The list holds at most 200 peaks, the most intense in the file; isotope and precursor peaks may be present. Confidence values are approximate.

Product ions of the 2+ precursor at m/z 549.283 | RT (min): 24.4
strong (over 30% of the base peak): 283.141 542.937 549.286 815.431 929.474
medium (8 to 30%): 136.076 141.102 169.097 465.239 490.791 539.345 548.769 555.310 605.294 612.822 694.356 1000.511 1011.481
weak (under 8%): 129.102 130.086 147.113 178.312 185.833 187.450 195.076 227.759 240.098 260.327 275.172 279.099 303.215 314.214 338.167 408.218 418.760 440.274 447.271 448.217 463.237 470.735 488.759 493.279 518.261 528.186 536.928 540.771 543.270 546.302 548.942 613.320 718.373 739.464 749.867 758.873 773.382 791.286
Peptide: PANPLSNEQK (high, 99%)
Modifications: none; Molecular formula: C46H76N14O17; Bond coverage: 9 of 9; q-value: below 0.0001; Neutral mass: 1096.551 Da; Peptide ends: one end was not made by the enzyme; Residues the ladder does not order: none
Fragment assignments: 129.10 y1-H2O, 130.09 y1-NH3, 141.10 a2, 147.11 y1, 169.10 b2, 275.17 y2, 283.14 b3, 408.22 y7++, 465.24 y8++, 493.28 b5, 518.26 y4, 540.77 p-NH3++, 549.29 p++, 605.29 y5, 694.36 b7, 718.37 y6, 815.43 y7, 929.47 y8, 1000.51 y9

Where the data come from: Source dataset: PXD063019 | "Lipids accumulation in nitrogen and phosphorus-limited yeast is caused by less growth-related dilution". The study covers Yarrowia lipolytica and Rhodotorula toruloides. The sample: strain: IFO0880; material: cells; method: label-free data-dependent acquisition, Orbitrap Fusion Lumos. The proteins had been digested by trypsin. Acquired with HCD fragmentation.